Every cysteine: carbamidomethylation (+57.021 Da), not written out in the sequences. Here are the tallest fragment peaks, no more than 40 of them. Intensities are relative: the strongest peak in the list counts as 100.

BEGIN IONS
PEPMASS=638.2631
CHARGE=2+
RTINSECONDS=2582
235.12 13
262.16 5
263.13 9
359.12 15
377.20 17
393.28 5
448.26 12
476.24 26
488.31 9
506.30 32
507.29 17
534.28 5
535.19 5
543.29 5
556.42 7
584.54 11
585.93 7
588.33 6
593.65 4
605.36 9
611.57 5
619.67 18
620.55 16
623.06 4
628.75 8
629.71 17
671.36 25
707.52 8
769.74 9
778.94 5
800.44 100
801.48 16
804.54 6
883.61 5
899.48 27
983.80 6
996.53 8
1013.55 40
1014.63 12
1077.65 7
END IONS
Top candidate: DFNVEDYMDK (very strong)
Molecular formula: C55H78N12O21S
Mass error: -0.7 ppm
Share of listed intensity explained: 62%
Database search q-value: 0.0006
From protein: 3-oxoacyl-[acyl-carrier-protein] synthase 2 (fabF, O34340)
Species: Bacillus subtilis
Precursor neutral mass: 1274.512 Da
Stretches of unproven order: D1-F2, D9-K10
Marked peaks: a2 at 235.12; y2 at 262.16; b2 at 263.13; b3-H2O at 359.12; b3 at 377.20; y3 at 393.28; a4 at 448.26; b4 at 476.24; y4 at 556.42; b5-NH3 at 588.33; b5 at 605.36; y5 at 671.36; y6 at 800.44; y6 isotope at 801.48; b7 at 883.61; y7 at 899.48; y8 at 1013.55; y8 isotope at 1014.63

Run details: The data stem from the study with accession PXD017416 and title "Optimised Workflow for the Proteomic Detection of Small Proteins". Taxonomy: Bacillus subtilis subsp. subtilis str. 168. The proteins underwent trypsin digestion. Dissociation method: CID. Fragment tolerance: 0.5 m/z.